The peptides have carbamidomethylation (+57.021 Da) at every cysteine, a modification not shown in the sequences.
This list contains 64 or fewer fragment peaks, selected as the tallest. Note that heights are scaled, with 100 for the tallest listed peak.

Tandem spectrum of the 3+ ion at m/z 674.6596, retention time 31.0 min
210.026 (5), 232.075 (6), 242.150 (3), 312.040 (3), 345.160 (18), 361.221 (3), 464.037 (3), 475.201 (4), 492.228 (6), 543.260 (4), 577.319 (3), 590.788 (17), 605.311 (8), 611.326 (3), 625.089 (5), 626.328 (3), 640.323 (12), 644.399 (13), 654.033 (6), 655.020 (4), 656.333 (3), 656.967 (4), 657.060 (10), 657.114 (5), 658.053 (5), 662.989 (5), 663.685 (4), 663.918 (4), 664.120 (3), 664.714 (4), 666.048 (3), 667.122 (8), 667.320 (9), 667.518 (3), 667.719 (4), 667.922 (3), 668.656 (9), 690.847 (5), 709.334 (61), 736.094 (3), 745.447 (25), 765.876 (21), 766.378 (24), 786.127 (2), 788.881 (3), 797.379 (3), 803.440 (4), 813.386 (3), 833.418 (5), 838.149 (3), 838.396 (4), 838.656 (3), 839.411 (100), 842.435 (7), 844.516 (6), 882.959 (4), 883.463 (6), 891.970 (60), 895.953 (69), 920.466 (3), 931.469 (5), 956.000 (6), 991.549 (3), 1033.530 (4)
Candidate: CAIFIPSTEDHAYQLEK
Probability: 0.90
Other possibilities: none found
Modified residues: only the fixed ones | Elemental formula: C90H136N22O29S | Share of listed intensity explained: 51% | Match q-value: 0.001 | Protein: Signal transduction protein TRAP (traP, Q7A2Q4) | Residues: 69-85 | Observed mass: 2020.957 Da | Stretches of unproven order: P6-K17
Annotation: [(232.075, "b2"), (242.150, "int QL"), (345.160, "b3"), (492.228, "b4"), (577.319, "a5"), (605.311, "b5"), (668.656, "precursor-H2O+++"), (709.334, "y12++"), (765.876, "y13++"), (766.378, "y13++ iso1"), (839.411, "y14++"), (895.953, "y15++"), (931.469, "y16++")]

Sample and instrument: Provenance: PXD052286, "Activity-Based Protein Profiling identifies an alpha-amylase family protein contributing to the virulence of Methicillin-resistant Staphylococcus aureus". Material from Staphylococcus aureus was analysed. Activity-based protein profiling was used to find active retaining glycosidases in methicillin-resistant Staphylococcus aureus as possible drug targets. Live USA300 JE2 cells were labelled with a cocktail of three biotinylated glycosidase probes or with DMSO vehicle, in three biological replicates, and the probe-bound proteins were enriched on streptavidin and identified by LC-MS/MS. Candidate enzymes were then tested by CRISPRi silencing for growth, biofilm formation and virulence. Digestion enzyme: trypsin. Note that the data were acquired on LTQ Orbitrap with CID fragmentation.